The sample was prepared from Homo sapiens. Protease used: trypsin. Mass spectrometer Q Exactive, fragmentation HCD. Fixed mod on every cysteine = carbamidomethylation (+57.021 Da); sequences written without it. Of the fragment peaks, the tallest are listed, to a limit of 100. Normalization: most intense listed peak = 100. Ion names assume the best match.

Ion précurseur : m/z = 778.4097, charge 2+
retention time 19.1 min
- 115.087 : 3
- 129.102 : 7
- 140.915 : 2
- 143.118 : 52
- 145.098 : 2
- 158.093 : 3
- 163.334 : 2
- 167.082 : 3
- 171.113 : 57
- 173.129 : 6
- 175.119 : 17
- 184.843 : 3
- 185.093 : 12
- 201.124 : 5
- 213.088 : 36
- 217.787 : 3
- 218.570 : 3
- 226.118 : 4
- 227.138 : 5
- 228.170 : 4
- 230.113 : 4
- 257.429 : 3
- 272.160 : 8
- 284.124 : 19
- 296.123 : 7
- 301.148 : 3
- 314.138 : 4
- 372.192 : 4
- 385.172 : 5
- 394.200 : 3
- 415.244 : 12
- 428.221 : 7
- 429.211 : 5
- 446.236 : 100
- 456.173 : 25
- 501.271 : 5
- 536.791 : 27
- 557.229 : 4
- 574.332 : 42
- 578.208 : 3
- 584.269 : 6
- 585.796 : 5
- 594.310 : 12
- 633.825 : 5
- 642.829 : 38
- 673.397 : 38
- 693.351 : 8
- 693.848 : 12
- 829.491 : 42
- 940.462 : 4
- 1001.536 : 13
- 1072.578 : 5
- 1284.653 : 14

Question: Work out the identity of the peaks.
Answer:
175.12,y(1) +R
446.24,y(4) +PSS
574.33,y(5) +K
673.40,y(6) +V
829.49,y(8) +GV
415.24,y(8)(2+)
1001.54,y(10) +GD
501.27,y(10)(2+)
1072.58,y(11) +A
536.79,y(11)(2+)
594.31,y(12)(2+) +D
1284.65,y(13) +P
642.83,y(13)(2+)
693.35,y(14)(2+) +T
171.11,b(2) +AV
272.16,b(3) +T
158.09,y(1)-NH3
428.22,y(4)-H2O
429.21,y(4)-NH3
585.80,y(12)-NH3(2+)
633.83,y(13)-H2O(2+)
143.12,a(2)
167.08,internal-PS-H2O
173.13,internal-VT-CO
185.09,internal-PS
201.12,internal-VT
213.09,internal-PD
228.17,internal-VK
284.12,internal-PDA
385.17,internal-TPDA
456.17,internal-PDAGD
693.85,y(14)(2+)+i

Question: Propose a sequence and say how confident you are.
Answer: AVTPDAGDGVVKPSSR
Posterior probability: 0.99

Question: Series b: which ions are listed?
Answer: b2 and b3.